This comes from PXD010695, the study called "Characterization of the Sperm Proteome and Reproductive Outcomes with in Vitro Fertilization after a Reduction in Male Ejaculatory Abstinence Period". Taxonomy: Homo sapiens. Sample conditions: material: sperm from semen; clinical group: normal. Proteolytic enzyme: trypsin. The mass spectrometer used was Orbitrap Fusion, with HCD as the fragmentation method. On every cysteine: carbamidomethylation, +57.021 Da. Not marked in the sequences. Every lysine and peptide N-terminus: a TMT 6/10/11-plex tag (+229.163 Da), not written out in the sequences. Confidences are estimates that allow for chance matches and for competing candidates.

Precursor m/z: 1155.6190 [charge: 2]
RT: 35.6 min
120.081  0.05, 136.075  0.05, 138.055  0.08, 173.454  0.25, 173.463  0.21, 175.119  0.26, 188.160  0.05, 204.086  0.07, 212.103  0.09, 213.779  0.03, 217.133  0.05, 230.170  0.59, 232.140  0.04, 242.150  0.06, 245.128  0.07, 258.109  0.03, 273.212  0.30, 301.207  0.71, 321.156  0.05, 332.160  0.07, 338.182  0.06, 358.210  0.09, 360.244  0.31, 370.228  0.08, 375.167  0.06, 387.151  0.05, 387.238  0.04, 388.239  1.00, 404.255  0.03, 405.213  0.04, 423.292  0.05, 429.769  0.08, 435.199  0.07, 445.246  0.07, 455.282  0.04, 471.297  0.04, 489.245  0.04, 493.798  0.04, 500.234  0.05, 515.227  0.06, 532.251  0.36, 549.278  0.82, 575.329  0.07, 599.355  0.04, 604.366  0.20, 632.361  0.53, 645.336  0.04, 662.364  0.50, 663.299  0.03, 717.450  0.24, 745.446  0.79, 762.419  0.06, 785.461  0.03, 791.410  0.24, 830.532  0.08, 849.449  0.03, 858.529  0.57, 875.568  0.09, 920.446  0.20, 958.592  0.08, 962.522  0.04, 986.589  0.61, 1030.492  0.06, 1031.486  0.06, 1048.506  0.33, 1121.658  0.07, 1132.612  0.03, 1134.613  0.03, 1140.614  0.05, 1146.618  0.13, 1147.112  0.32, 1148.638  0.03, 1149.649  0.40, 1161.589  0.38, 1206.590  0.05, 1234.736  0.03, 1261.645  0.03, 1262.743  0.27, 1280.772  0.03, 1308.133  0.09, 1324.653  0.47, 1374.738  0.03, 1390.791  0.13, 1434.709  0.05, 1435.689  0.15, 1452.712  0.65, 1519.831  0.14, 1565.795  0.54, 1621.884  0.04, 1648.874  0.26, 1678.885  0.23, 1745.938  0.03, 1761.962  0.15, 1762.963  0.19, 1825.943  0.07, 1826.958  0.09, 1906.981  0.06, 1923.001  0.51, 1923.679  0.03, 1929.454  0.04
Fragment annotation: y_1 175.119; y_2 338.182; y_4 549.278; y_5 662.364; y_6 791.410; y_7 920.446; y_8 1048.506; y_9 1161.589; y_10 1324.653; y_11 1452.712; y_12 1565.795; y_13 1678.885; y_14 1825.943; y_15 1923.001; b_1 301.207; b_2 388.239; b_4 632.361; b_5 745.446; b_6 858.529; b_7 986.589; b_8 1149.649; b_9 1262.743; b_10 1390.791; b_11 1519.831; b_12 1648.874; b_13 1761.962; y_2-NH3 321.156; y_3-NH3 435.199; y_4-NH3 532.251; y_5-NH3 645.336; y_8-H2O 1030.492; y_8-NH3 1031.486; y_11-H2O 1434.709; y_11-NH3 1435.689; b_2-H2O 370.228; a_1 273.212; a_2 360.244; a_4 604.366; a_5 717.450; a_6 830.532; a_7 958.592; a_8 1121.658; a_9 1234.736; precursor-H2O^2 1146.618; precursor-NH3^2 1147.112; int(PN) 212.103; int(PF-CO) 217.133; int(LQ) 242.150; int(PF) 245.128; int(QE) 258.109; int(SPF) 332.160; int(PFL) 358.210; int(PNY) 375.167; int(QEE) 387.151; int(LQY) 405.213; int(SPFL) 445.246; int(PFLL) 471.297; int(IQEE) 500.234; int(PFLLQ) 599.355; int(PFLLQY) 762.419; immonium F 120.081; immonium Y 136.075; tag ion 230.170; b_13+i 1762.963; y_14+i 1826.958
Assignment: ASPFLLQYIQEEIPNYR, 0.99
Modifications: only the fixed ones; Chemical formula: C105[13C]4H165N24[15N]O30; Mass error: -1.0 ppm; Bonds covered: 15 of 16; Protein's organism: Homo sapiens; Precursor neutral mass: 2309.223 Da